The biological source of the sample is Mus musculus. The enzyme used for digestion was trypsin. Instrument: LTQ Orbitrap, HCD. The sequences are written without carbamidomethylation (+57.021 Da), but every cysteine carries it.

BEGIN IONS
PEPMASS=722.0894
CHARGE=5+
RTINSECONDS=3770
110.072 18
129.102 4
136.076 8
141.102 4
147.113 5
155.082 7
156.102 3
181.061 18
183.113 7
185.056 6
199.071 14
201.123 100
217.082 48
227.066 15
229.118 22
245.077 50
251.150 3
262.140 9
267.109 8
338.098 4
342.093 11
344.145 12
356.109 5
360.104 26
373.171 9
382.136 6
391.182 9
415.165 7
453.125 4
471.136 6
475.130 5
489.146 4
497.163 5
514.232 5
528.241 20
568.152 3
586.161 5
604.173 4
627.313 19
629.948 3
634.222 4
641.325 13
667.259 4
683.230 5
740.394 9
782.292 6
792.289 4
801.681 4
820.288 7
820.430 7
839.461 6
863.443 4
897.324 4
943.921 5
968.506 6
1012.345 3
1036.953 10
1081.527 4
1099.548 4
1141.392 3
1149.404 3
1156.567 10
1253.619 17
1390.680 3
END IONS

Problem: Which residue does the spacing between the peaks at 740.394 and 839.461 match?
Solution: The observed gap, 99.067, agrees with the residue mass of valine (V), 99.068.

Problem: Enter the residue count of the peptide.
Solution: It has 31 residues.

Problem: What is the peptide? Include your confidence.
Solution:
1. DLDEDEDEDEDDVGEHEDDHPGMEVVLHEDK (confidence 0.99)

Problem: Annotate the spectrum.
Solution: 110.07: immonium H | 129.10: y1-H2O | 147.11: y1 | 155.08: int(PG) | 201.12: a2 | 217.08: int(DE-CO) | 227.07: int(DE-H2O) | 229.12: b2 | 245.08: int(DE) | 251.15: int(LH) | 262.14: y2 | 267.11: int(EH) | 342.09: int(DED-H2O) | 344.15: b3 | 360.10: int(DED) | 373.17: y3-H2O | 382.14: int(HED) | 391.18: y3 | 415.17: int(PGME) | 475.13: int(DEDD) | 489.15: int(DEDE) | 497.16: int(HEDD) | 514.23: int(PGMEV) | 528.24: y4 | 627.31: y11^2 | 641.33: y5 | 740.39: y6 | 839.46: y7 | 943.92: y16^2 | 968.51: y8 | 1036.95: y18^2 | 1081.53: y9-H2O | 1099.55: y9 | 1156.57: y10 | 1253.62: y11 | 1390.68: y12

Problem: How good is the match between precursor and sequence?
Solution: Theory gives m/z 722.0877; the error is then +2.4 ppm.

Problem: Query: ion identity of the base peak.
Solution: The annotation at m/z 201.123 is a2, which stands for the first 2 residues (DL), charge 1+, minus CO.

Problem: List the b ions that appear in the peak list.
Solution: b2 and b3.